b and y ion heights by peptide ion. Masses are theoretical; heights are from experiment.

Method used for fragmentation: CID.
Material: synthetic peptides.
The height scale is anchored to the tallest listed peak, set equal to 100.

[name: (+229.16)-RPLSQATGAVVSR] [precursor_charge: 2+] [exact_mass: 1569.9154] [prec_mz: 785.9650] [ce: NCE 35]
Mass         int          ion
345.201      6            y7^2
361.219      47           y3
386.271      22           b1
441.772      1            b6^2
444.749      3            y9^2
460.288      2            y4
483.324      2            b2
488.265      1            y10^2
492.295      2            b7^2
520.806      10           b8^2
531.325      2            y5
556.325      23           b9^2
588.346      4            y6
593.333      2            y12^2
596.408      2            b3
605.859      32           b10^2
655.393      14           b11^2
683.440      3            b4
689.394      7            y7
698.909      20           b12^2
760.431      6            y8
811.499      3            b5
882.536      2            b6
888.490      3            y9
975.522      5            y10
983.584      2            b7
1040.605     2            b8
1088.606     1            y11
1111.642     6            b9
1185.659     100          y12
1210.711     50           b10
1309.779     5            b11
1396.811     14           b12
$$$$

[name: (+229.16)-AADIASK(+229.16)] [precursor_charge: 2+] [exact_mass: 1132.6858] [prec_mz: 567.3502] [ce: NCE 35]
Mass         int          ion
301.207      17           b1
372.244      10           b2
376.276      18           y1
463.308      17           y2
487.271      100          b3
534.345      30           y3
600.355      13           b4
647.429      79           y4
671.393      13           b5
758.425      10           b6
762.456      16           y5
833.493      20           y6
$$$$

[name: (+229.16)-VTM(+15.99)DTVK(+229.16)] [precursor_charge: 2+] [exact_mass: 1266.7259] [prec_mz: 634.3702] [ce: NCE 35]
Mass         int          ion
329.239      25           b1
376.276      50           y1
576.392      100          y3
577.322      25           b3
692.349      75           b4
939.502      25           y6
$$$$

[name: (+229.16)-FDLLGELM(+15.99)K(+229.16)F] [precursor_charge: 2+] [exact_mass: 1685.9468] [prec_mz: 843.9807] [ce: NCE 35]
Mass         int          ion
377.239      3            b1
492.266      23           b2
523.344      5            y2
541.810      1            y7^2
598.352      2            y8^2
605.350      9            b3
655.865      9            y9^2
670.380      8            y3
718.434      15           b4
761.441      100          b9^2
775.455      4            b5
783.464      8            y4
904.498      7            b6
912.506      2            y5
969.528      9            y6
1017.582     7            b7
1082.612     6            y7
1164.617     2            b8
1195.696     16           y8
1310.723     3            y9
$$$$